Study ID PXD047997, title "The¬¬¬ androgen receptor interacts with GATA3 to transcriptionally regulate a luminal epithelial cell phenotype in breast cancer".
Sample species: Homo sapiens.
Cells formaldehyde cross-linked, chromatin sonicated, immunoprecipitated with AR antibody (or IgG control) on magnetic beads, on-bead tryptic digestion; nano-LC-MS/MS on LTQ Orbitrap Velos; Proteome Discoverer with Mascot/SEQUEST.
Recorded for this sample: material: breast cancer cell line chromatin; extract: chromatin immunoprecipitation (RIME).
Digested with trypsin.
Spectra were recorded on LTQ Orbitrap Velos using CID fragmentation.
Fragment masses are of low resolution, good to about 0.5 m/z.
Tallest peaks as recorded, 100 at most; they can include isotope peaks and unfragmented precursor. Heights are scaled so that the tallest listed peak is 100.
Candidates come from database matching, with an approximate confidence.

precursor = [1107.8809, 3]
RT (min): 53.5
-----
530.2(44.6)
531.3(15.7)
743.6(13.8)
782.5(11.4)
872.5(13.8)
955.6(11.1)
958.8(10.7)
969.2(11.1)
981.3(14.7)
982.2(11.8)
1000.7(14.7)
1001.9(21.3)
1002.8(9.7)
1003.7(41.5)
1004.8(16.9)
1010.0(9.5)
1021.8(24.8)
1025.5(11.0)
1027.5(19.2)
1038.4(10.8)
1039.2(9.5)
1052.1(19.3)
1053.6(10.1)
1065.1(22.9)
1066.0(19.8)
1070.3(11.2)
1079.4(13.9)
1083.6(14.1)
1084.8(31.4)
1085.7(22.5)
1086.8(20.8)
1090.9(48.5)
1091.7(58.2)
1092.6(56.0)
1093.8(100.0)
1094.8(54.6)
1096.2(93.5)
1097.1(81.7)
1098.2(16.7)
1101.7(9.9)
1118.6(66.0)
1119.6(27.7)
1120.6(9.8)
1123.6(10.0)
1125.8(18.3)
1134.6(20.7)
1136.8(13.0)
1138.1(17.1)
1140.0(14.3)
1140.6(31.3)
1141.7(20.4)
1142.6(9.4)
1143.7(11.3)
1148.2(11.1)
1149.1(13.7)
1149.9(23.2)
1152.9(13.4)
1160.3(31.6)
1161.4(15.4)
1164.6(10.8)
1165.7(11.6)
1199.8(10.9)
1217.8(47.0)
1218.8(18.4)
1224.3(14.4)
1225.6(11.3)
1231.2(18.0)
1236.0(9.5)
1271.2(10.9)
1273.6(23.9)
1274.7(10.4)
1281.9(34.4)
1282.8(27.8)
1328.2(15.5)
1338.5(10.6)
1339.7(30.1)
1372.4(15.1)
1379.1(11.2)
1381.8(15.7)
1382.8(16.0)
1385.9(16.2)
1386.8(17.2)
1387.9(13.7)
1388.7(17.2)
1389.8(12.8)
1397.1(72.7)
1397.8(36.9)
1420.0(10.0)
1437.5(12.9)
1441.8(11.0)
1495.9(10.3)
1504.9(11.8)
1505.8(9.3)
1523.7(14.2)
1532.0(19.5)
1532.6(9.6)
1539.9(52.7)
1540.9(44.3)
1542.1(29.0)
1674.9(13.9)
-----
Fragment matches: none
ID: unidentified